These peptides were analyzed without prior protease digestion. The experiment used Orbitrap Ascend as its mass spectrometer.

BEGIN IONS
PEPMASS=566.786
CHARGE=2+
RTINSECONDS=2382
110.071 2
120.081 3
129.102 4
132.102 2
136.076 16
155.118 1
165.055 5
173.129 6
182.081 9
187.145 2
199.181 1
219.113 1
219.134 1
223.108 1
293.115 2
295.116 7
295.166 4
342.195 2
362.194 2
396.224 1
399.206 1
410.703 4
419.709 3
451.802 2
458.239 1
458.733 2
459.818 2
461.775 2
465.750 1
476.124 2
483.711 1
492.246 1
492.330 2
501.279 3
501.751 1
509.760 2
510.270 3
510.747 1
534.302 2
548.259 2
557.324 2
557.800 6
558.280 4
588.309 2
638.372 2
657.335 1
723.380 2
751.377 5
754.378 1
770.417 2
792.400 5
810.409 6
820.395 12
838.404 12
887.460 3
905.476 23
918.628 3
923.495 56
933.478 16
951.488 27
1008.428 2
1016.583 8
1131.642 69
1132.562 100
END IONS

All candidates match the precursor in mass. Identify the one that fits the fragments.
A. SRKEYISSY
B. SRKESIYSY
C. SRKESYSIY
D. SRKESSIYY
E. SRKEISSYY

SRKESYSIY, listed as C. How many b and y ions does each candidate match? 3 for A, 4 for B, 8 for C, 4 for D and 3 for E.

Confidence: 99%
Peak identities:
m/z 136.076: imm(Y)
m/z 182.081: y1
m/z 295.166: y2
m/z 410.703: b7-H2O(2+)
m/z 419.709: b7(2+)
m/z 501.279: b4
m/z 558.280: parent-NH3(2+)
m/z 588.309: b5
m/z 723.380: a6
m/z 751.377: b6
m/z 810.409: a7
m/z 820.395: b7-H2O
m/z 838.404: b7
m/z 923.495: a8
m/z 933.478: b8-H2O
m/z 951.488: b8
m/z 1132.562: parent